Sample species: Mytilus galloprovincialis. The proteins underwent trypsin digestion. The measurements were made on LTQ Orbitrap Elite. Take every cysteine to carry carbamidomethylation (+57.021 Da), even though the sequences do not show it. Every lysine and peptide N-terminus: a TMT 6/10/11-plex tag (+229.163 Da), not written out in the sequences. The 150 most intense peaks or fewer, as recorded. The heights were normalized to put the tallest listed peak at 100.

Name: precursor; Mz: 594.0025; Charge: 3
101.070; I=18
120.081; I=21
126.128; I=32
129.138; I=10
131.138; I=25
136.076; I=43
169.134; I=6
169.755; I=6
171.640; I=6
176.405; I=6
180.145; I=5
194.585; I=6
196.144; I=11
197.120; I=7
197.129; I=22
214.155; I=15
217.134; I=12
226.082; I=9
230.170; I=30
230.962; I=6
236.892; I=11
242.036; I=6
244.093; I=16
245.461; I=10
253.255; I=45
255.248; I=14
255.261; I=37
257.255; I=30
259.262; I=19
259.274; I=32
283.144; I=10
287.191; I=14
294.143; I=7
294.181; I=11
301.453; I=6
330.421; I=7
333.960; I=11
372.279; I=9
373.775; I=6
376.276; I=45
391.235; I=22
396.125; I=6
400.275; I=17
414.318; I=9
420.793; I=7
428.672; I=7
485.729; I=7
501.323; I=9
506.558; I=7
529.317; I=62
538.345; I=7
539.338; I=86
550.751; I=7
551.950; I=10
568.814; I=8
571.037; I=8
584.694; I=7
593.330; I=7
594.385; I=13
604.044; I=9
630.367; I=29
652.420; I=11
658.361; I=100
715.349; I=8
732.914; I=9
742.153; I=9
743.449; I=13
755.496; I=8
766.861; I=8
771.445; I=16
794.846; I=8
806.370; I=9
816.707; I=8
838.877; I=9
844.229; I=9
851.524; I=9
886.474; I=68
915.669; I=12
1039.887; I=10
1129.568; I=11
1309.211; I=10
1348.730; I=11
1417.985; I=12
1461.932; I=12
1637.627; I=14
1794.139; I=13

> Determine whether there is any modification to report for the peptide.
No.

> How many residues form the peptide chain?
Peptide length = 11 residues.

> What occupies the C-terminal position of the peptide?
The residue is lysine (K).

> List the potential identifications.
GLEEIDQNIYK (0.99)

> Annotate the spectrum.
101.070 imm Q, 126.128 tag reporter, 129.138 tag reporter, 131.138 tag reporter, 136.076 imm Y, 230.170 intact tag, 287.191 b1+, 372.279 a2+, 376.276 y1+, 400.275 b2+, 501.323 a3+, 529.317 b3+, 539.338 y2+, 630.367 a4+, 652.420 y3+, 658.361 b4+, 743.449 a5+, 771.445 b5+, 886.474 b6+